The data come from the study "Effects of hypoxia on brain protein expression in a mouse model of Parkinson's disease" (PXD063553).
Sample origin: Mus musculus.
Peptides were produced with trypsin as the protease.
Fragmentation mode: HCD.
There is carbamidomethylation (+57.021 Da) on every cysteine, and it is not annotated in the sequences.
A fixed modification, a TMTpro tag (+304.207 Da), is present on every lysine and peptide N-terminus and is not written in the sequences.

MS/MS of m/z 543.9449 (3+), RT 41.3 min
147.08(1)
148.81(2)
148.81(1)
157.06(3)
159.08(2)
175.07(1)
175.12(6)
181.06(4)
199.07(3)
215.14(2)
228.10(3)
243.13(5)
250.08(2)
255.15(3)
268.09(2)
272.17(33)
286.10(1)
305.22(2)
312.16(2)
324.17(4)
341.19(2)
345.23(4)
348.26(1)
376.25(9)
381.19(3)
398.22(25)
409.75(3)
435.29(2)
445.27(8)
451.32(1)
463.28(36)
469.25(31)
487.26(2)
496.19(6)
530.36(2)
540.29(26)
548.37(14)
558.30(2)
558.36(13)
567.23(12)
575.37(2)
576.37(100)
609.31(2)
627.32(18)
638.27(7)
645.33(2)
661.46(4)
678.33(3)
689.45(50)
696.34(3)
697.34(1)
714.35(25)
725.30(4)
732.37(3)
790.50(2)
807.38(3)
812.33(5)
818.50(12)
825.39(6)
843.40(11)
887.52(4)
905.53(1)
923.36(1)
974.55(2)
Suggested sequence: ASLLESSAAGS(+79.97)PR [confident, 99%]
PTMs: phosphorylation on S11; Calculated monoisotopic mass: 1628.8096 Da; Precursor error: +2.0 ppm; Intensity explained: 88%; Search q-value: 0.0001
Assignments: 147.08 is int SS-28, 157.06 is int SS-18, 159.08 is int SA, 175.07 is int SS, 175.12 is y1, 215.14 is int LE-28, 243.13 is int LE, 255.15 is y2-17, 272.17 is y2, 305.22 is whole tag, 341.19 is y3-98, 348.26 is a1, 376.25 is b1, 398.22 is y4-98, 435.29 is a2, 445.27 is b2-18, 463.28 is b2, 469.25 is y5-98, 496.19 is y4, 540.29 is y6-98, 548.37 is a3, 558.36 is b3-18, 567.23 is y5, 576.37 is b3, 627.32 is y7-98, 638.27 is y6, 661.46 is a4, 689.45 is b4, 714.35 is y8-98, 725.30 is y7, 790.50 is a5, 812.33 is y8, 818.50 is b5, 843.40 is y9-98, 887.52 is b6-18, 905.53 is b6, 923.36 is y9-18, 974.55 is b7-18